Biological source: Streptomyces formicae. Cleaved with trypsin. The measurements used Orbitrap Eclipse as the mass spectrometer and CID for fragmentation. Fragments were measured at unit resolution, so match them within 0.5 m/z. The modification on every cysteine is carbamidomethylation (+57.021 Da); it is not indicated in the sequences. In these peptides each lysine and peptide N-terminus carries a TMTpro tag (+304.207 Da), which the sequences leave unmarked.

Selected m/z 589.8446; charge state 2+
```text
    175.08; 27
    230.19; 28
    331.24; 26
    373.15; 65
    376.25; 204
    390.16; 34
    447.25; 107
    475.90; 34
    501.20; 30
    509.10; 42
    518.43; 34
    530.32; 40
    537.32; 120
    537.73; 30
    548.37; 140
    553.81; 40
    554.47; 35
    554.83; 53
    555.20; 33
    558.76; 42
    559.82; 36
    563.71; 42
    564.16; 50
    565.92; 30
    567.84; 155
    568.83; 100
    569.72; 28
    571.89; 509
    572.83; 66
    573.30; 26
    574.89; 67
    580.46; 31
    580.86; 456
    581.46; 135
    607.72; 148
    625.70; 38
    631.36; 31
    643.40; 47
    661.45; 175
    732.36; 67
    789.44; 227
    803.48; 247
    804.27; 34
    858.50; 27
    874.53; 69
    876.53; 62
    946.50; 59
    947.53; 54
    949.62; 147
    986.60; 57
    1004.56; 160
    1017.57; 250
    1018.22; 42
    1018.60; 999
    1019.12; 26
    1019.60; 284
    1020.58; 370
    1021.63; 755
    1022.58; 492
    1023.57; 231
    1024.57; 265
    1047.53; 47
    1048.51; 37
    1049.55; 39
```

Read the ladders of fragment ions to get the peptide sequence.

The neutral mass calculated from the precursor m/z 589.8446 and charge 2+ is 1177.675 Da.

Start at 19.018 (water plus a proton) and follow the y series from the C-terminus:
y1 175.08: +156.06 = R
y3 390.16: +215.08 = a gap that may be N + T, or Q + S (this step gives no order)
y5 631.36: +241.20 = a gap that may be L/I + Q (this step gives no order)
y6 732.36: +101.00 = T
y7 803.48: +71.12 = A
Spacing between the final y ion and MH+: 375.20 = A with the terminal +304.21

b-ion ladder, read starting at the N-terminus, from a single proton (1.007):
b1 376.25: +375.24 = A with the terminal +304.21
b2 447.25: +71.00 = A
b3 548.37: +101.12 = T
b4 661.45: +113.08 = L/I
b5 789.44: +127.99 = Q
b6 876.53: +87.09 = S
b7 1004.56: +128.03 = Q
From the final b ion to the full peptide (MH+, water subtracted): 156.11 = R

This spectrum was matched to AATIQSQR, which has a computed mass of 1177.674 Da. These steps cannot tell L from I.

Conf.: 99%
Annotated peaks: 580.86 [precursor-H2O++], 803.48 [y7], 789.44 [b5], 376.25 [b1], 661.45 [b4], 1004.56 [b7], 548.37 [b3], 447.25 [b2], 732.36 [y6], 373.15 [y3-NH3], 876.53 [b6], 986.60 [b7-H2O], 643.40 [b4-H2O], 530.32 [b3-H2O], 390.16 [y3], 631.36 [y5], 501.20 [y4-NH3], 858.50 [b6-H2O], 175.08 [y1]